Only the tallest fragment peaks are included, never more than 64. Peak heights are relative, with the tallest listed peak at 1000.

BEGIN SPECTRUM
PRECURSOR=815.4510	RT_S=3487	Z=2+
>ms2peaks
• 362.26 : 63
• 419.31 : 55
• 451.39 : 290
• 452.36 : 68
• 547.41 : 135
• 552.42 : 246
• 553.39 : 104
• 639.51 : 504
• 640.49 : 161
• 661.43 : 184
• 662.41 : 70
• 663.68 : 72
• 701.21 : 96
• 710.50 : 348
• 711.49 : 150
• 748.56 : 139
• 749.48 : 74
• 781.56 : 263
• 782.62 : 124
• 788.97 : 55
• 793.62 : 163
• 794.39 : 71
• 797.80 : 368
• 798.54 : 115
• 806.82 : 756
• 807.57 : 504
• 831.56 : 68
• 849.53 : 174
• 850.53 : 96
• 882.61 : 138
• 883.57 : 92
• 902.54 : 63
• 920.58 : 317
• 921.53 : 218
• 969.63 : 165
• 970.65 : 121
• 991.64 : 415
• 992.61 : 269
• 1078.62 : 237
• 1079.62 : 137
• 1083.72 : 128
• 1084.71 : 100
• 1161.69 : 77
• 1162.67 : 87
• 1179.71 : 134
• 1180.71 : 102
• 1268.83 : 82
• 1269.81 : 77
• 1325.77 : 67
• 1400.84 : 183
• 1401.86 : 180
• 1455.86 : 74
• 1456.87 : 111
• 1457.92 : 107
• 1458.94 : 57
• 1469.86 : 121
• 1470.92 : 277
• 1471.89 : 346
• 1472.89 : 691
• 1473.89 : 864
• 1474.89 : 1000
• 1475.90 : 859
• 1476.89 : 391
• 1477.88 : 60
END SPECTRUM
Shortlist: {"[TMTpro]-GGQNSTAASTK[TMTpro]": "confident, 99%"}
Calculated mass: 1628.8979 Da | Precursor error: -6.4 ppm | Bonds covered: 10 of 10 | Protein match: Synergin gamma (SYNRG, Q9UMZ2) | Location: 734-744 | Protein's organism: Homo sapiens | Observed mass: 1628.887 Da
Marked peaks: 362.26 is b1, 419.31 is b2, 451.39 is y1, 452.36 is y1 iso1, 547.41 is b3, 552.42 is y2, 553.39 is y2 iso1, 639.51 is y3, 640.49 is y3 iso1, 661.43 is b4, 662.41 is b4 iso1, 710.50 is y4, 711.49 is y4 iso1, 748.56 is b5, 749.48 is b5 iso1, 781.56 is y5, 782.62 is y5 iso1, 806.82 is precursor-H2O++, 831.56 is b6-H2O, 849.53 is b6, 850.53 is b6 iso1, 882.61 is y6, 883.57 is y6 iso1, 902.54 is b7-H2O, 920.58 is b7, 921.53 is b7 iso1, 969.63 is y7, 970.65 is y7 iso1, 991.64 is b8, 992.61 is b8 iso1, 1078.62 is b9, 1079.62 is b9 iso1, 1083.72 is y8, 1084.71 is y8 iso1, 1161.69 is b10-H2O, 1162.67 is b10-NH3, 1179.71 is b10, 1180.71 is b10 iso1, 1268.83 is y10, 1269.81 is y10 iso1

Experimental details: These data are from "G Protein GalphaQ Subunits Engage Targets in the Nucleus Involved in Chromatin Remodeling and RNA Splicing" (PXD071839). Taxonomy: Homo sapiens. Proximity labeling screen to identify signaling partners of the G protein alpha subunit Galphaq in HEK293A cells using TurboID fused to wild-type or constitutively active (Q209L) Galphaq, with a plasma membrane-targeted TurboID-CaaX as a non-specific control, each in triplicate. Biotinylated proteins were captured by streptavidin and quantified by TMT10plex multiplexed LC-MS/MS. The protease here was trypsin. These are CID spectra acquired on Orbitrap Fusion. The fragment scans are low resolution (about ±0.5 m/z).